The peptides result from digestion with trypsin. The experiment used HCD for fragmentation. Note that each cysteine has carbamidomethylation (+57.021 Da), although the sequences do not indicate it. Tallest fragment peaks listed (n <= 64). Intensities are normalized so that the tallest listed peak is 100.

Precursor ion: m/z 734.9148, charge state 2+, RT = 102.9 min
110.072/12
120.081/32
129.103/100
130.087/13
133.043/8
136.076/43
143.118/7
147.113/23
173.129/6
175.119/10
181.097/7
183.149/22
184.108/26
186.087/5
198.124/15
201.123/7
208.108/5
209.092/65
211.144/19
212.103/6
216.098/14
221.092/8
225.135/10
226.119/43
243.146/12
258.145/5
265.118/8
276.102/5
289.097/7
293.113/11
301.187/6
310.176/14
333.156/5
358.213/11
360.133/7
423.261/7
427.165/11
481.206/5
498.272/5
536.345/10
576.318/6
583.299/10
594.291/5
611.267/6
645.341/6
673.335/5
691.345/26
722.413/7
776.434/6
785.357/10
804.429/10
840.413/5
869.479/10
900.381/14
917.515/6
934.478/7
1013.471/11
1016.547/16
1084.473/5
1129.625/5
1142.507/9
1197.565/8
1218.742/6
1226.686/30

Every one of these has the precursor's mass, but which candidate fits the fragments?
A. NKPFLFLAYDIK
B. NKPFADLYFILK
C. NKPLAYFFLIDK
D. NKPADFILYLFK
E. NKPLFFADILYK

Result: E, NKPLFFADILYK. Ion matches (b and y): 6 for A, 5 for B, 5 for C, 5 for D and 10 for E.

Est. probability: 99%
Explained peaks: 147.113 (y1) | 310.176 (y2) | 423.261 (y3) | 536.345 (y4) | 722.413 (y6) | 869.479 (y7) | 1016.547 (y8) | 1129.625 (y9) | 1226.686 (y10) | 243.146 (b2) | 129.103 (y1-H2O) | 130.087 (y1-NH3) | 225.135 (b2-H2O) | 226.119 (b2-NH3) | 358.213 (internal PLF) | 481.206 (internal FFAD) | 576.318 (internal PLFFA) | 691.345 (internal PLFFAD) | 120.081 (imm F) | 136.076 (imm Y)
Probable second peptide in the scan: TGGLEIDSDFGGFR (2+, m/z 735.85): 175.119 (y1) | 216.098 (b3) | 583.299 (y5) | 785.357 (y7) | 900.381 (y8) | 1013.471 (y9) | 1142.507 (y10)